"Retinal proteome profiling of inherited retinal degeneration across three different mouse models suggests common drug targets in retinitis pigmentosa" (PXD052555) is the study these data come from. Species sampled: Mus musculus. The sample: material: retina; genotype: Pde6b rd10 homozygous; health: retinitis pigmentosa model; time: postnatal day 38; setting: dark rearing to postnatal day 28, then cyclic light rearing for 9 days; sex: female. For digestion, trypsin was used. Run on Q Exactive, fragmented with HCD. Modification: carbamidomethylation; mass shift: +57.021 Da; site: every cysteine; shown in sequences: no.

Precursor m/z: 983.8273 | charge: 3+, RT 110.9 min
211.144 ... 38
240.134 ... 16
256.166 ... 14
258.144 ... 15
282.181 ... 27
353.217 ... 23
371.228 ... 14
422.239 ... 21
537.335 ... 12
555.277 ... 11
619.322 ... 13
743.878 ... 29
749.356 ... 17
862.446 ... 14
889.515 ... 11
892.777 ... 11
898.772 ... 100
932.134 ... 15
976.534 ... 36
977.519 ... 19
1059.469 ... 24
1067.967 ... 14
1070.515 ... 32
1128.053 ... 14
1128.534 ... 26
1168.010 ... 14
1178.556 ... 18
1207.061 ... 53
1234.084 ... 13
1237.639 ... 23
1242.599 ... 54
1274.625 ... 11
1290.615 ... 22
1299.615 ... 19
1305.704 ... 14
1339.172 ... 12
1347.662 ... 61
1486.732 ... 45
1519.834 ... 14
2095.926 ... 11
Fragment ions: y(10) (1237.64) | y(10)(2+) (619.32) | y(19)(2+) (1070.52) | y(20)(2+) +D (1128.05) | y(21)(2+) +T (1178.56) | y(22)(2+) +G (1207.06) | y(23)(2+) +A (1242.60) | y(25)(2+) +PL (1347.66) | y(25)(3+) (898.77) | b(3) +GVV (256.17) | b(4) +P (353.22) | b(6) +LA (537.34) | y(23)-NH3(2+) (1234.08) | y(24)-NH3(2+) (1290.62) | internal PLA (282.18) | internal PLAGTD (555.28)
Possible peptides: {"GVVPLAGTDGETTTQGLDGLLERCAQYK": "90%"}
Modifications: only the fixed ones | Chemical formula: C125H205N35O45S | Mass error: +1.7 ppm | Backbone bonds with an ion: 8 of 27 | Source protein: Fructose-bisphosphate aldolase C (Aldoc, P05063) | Position in protein: 112-139 | Organism: Mus musculus | Neutral mass: 2948.460 Da | Order taken from the database: G1-V3, G10-D18, G19-K28